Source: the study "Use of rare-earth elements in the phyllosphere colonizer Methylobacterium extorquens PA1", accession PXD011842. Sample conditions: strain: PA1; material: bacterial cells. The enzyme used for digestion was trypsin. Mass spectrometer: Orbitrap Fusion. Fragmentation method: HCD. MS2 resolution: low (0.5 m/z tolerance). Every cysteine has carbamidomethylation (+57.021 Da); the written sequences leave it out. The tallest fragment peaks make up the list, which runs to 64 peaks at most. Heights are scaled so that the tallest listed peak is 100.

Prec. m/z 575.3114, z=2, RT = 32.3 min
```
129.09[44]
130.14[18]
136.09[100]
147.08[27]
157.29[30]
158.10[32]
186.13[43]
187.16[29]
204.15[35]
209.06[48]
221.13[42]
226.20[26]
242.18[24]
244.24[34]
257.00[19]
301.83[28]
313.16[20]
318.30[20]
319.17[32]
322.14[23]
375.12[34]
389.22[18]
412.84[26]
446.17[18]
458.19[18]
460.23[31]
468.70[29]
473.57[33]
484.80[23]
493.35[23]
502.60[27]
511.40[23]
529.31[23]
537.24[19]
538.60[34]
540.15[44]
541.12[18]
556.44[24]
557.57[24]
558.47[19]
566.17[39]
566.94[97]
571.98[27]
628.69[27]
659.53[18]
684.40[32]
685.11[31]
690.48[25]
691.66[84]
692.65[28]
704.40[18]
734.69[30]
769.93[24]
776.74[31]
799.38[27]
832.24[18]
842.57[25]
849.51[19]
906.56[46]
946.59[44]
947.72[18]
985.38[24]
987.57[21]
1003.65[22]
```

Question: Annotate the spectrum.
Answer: y(1) (147.08) | y(2) (204.15) | y(3) (318.30) | y(4) (375.12) | y(5) (446.17) | y(7) (690.48) | b(2) (157.29) | b(3) (313.16) | b(4) (460.23) | b(6) (704.40) | b(9) (946.59) | b(10) (1003.65) | y(2)-H2O (186.13) | b(10)-H2O (985.38) | a(2) (129.09) | p-H2O 2+ (566.17) | b(9) isotope (947.72)

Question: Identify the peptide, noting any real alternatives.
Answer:
  VGRFPFAGNGK | 0.99